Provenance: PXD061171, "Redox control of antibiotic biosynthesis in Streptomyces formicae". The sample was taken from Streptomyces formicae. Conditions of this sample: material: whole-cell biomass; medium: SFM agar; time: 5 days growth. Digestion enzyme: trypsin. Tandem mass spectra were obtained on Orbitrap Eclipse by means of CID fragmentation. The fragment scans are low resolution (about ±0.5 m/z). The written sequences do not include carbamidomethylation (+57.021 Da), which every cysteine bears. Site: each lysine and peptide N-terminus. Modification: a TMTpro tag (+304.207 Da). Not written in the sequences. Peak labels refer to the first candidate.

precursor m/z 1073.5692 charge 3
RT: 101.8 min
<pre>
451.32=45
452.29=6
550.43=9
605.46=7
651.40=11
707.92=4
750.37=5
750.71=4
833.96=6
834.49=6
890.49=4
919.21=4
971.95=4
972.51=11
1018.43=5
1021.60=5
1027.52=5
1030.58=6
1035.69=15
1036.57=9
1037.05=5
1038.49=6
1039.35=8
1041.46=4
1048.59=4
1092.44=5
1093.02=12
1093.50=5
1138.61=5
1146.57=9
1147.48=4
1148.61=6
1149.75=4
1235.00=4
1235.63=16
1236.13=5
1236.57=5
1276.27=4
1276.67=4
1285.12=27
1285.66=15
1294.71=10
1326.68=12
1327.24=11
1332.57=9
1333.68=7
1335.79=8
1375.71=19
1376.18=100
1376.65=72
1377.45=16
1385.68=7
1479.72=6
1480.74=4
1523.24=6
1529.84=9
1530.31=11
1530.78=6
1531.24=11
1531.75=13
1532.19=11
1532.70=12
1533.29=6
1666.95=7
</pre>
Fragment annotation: 451.32 y1, 550.43 y2, 651.40 y3, 750.37 y4, 1035.69 y7, 1148.61 y8, 1037.05 y15++, 605.46 b4, 890.49 b7, 1018.43 b8, 1146.57 b10, 1332.57 b11, 1479.72 b12, 1093.02 b18++, 1285.12 b22++, 1376.18 b24-H2O++, 452.29 y1 isotope, 1036.57 y7 isotope, 1147.48 b10 isotope, 1149.75 y8 isotope, 1333.68 b11 isotope, 1480.74 b12 isotope
Ranked matches:
1. GAGDPSTQGAWFYNNSLIGDIVTVK (0.99)
Modifications: only the fixed ones
Chemical formula: C133[13C]14H226N32[15N]4O44
Precursor error: -1.5 ppm
Matched intensity: 44%
Backbone bonds with an ion: 12 of 24
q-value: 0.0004
From protein: Putative lipoprotein (KY5_3401, A0A291Q9P6)
Neutral mass: 3217.686 Da